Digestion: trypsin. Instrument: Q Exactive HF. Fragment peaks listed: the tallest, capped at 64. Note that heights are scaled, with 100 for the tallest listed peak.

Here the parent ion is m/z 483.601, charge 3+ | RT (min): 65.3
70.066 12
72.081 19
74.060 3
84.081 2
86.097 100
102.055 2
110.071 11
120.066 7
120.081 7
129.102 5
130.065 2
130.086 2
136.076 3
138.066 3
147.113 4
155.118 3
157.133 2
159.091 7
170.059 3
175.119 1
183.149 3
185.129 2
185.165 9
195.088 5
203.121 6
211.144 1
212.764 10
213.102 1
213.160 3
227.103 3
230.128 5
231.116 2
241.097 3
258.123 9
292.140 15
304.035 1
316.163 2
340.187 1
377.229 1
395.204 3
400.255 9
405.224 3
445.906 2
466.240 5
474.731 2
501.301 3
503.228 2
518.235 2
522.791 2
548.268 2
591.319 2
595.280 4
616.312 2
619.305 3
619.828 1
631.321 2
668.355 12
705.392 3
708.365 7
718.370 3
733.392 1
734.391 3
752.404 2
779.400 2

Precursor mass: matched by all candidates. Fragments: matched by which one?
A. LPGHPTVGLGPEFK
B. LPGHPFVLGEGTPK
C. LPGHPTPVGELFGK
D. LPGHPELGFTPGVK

Option D. For the b and y ions, the match counts are 8 for A, 8 for B, 8 for C and 13 for D.

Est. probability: 99%
Fragment ions:
m/z 86.10: imm(L/I)
m/z 72.08: imm(V)
m/z 292.14: int. PGH
m/z 668.36: y_13++
m/z 70.07: imm(P)
m/z 110.07: imm(H)
m/z 400.26: y_4+
m/z 120.08: imm(F)
m/z 129.10: y_1-H2O+
m/z 195.09: int. GH
m/z 147.11: y_1+
m/z 74.06: y_1++
m/z 705.39: y_7+
m/z 501.30: y_5+
m/z 183.15: a_2+
m/z 405.22: b_4+
m/z 227.10: int. PE
m/z 591.32: y_11++
m/z 522.79: y_10++
m/z 518.24: int. PGHPE
m/z 631.32: b_6+
m/z 316.16: b_6++
m/z 102.06: imm(E)
m/z 84.08: imm(K-NH3)
m/z 445.91: y_13+++
m/z 130.09: y_1-NH3+
m/z 340.19: int. PEL
m/z 211.14: b_2+
m/z 377.23: a_4+
m/z 619.83: y_12++
Likely interfering peptide: LAGTC(cam)IIVATEGNK [z=3] - b_2+ 185.13, b_5+ 503.23, y_5+ 548.27, b_6+ 616.31, y_6+ 619.31, y_7+ 718.37